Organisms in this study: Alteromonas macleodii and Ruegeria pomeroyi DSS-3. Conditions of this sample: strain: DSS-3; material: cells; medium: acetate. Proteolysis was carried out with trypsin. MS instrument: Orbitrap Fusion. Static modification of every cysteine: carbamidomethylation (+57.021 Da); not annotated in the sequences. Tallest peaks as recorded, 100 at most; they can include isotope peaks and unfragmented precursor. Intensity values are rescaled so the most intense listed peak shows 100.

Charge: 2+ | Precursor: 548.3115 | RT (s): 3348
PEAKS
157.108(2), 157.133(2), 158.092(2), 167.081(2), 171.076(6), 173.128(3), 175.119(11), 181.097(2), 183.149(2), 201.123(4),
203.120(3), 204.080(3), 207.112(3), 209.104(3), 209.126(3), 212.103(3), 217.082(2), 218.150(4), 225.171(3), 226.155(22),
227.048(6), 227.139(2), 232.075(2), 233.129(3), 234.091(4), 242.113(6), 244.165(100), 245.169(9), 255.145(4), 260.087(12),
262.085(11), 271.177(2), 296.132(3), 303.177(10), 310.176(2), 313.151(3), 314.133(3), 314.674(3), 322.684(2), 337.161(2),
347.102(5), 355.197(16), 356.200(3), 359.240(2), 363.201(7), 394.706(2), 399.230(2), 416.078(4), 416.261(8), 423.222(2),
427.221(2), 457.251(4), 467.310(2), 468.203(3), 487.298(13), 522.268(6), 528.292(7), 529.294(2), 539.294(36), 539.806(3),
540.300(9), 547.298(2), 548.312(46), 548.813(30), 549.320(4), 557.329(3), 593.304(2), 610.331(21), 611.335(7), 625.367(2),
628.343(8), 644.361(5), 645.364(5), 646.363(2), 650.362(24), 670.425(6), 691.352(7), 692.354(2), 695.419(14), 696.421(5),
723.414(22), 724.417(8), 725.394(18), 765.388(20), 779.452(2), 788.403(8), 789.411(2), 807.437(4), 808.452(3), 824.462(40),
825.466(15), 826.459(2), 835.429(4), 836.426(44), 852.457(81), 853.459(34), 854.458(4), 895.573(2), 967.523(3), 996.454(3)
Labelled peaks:
m/z 244.165: y2
m/z 557.329: y5
m/z 539.294: b5
m/z 610.331: b6
m/z 723.414: b7
m/z 852.457: b8
m/z 226.155: y2-H2O
m/z 227.139: y2-NH3
m/z 355.197: y3-H2O
m/z 522.268: b5-NH3
m/z 593.304: b6-NH3
m/z 835.429: b8-NH3
m/z 695.419: a7
m/z 824.462: a8
m/z 548.312: prec 2+
m/z 245.169: y2 isotope
m/z 356.200: y3-H2O isotope
m/z 540.300: b5 isotope
m/z 548.813: prec 2+ isotope
m/z 549.320: prec 2+ 2nd isotope
m/z 611.335: b6 isotope
m/z 696.421: a7 isotope
m/z 724.417: b7 isotope
m/z 825.466: a8 isotope
m/z 853.459: b8 isotope
m/z 854.458: b8 2nd isotope
Best match: RLGPDALEPK
Conf.: 99%
Mods: none
Chemical formula: C48H82N14O15
Theoretical neutral mass: 1094.6084 Da
Precursor error: +0.0 ppm
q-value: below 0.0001
Precursor neutral mass: 1094.608 Da
Order not fixed by the main ion series: R1-D5, P9-K10
Another precursor seems to contribute: TCADYAGALR, 2+, precursor 549.26. Ions: y1 175.119, b2 262.085, y3 359.240, y4 416.261, y5 487.298, y6 650.362, y7 765.388, y8 836.426, y9 996.454